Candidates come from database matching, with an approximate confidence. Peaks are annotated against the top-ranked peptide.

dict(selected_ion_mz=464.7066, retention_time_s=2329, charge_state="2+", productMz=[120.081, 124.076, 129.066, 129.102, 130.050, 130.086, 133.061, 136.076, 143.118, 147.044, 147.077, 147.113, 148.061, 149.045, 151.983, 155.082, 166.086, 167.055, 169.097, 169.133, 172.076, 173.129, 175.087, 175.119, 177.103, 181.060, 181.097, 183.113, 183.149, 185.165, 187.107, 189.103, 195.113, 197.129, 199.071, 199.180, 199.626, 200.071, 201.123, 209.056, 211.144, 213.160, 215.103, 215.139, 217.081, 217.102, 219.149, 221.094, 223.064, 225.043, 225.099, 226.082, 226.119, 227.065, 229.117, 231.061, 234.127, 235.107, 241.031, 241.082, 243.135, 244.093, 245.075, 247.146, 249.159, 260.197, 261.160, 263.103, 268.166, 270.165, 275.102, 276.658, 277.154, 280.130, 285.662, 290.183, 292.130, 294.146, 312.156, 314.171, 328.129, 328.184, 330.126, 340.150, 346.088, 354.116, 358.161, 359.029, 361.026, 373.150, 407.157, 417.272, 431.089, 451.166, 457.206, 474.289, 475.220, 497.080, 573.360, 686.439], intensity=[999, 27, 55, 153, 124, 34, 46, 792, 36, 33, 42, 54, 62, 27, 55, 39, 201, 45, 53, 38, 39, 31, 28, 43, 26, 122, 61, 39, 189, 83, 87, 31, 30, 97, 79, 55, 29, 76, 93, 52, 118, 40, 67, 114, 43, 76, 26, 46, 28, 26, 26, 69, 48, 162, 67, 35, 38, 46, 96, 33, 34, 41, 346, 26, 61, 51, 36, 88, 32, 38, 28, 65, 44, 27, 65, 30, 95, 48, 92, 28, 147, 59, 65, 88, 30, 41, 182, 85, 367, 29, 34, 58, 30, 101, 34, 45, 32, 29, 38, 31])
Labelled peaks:
166.086	y(1)
280.130	y(2)
245.075	b(2)
358.161	b(3)
263.103	y(2)-NH3
227.065	b(2)-H2O
340.150	b(3)-H2O
217.081	a(2)
120.081	Imm-F
136.076	Imm-Y
Proposed peptide: EDLYQNF, probability 0.80

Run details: Sample conditions: organism: Alternaria alternata; material: resting conidia. The proteins had been digested by trypsin. Source instrument: Q Exactive.